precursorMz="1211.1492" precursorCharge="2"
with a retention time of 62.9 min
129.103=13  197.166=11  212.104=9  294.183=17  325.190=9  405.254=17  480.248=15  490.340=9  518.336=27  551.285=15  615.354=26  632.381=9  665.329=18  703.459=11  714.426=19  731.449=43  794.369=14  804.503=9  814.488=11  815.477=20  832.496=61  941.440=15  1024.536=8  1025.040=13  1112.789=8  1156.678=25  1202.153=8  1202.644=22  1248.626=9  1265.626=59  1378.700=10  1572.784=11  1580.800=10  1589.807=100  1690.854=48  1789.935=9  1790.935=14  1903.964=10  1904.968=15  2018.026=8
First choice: KYILNVTPNLPNLFENAGEFK
Probability: 0.99
Next best: n/a
Modifications: none; Formula: C113H173N27O32; Mass error: +4.1 ppm; Share of listed intensity explained: 90%; Protein: Dual specificity protein phosphatase 6 (DUSP6, Q16828); Residues: 234-254; Residues the ladder does not order: K1-I3, P8-N9, P11-L13, G18-E19, F20-K21
Fragment annotation:
129.103=13[y1-H2O]  197.166=11[?]  212.104=9[int. PN]  294.183=17[y2]  325.190=9[int. PNL]  405.254=17[b3]  480.248=15[y4]  490.340=9[a4]  518.336=27[b4]  551.285=15[y5]  615.354=26[b5-NH3]  632.381=9[b5]  665.329=18[y6]  703.459=11[?]  714.426=19[b6-NH3]  731.449=43[b6]  794.369=14[y7]  804.503=9[a7]  814.488=11[b7-H2O]  815.477=20[b7-NH3]  832.496=61[b7]  941.440=15[y8]  1024.536=8[?]  1025.040=13[?]  1112.789=8[?]  1156.678=25[b10]  1202.153=8[precursor-H2O++]  1202.644=22[precursor-NH3++]  1248.626=9[?]  1265.626=59[y11]  1378.700=10[y12]  1572.784=11[y14-NH3]  1580.800=10[?]  1589.807=100[y14]  1690.854=48[y15]  1789.935=9[y16]  1790.935=14[y16 M+1]  1903.964=10[y17]  1904.968=15[y17 M+1]  2018.026=8[?]

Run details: Species sampled: Homo sapiens. The fragments were produced by HCD.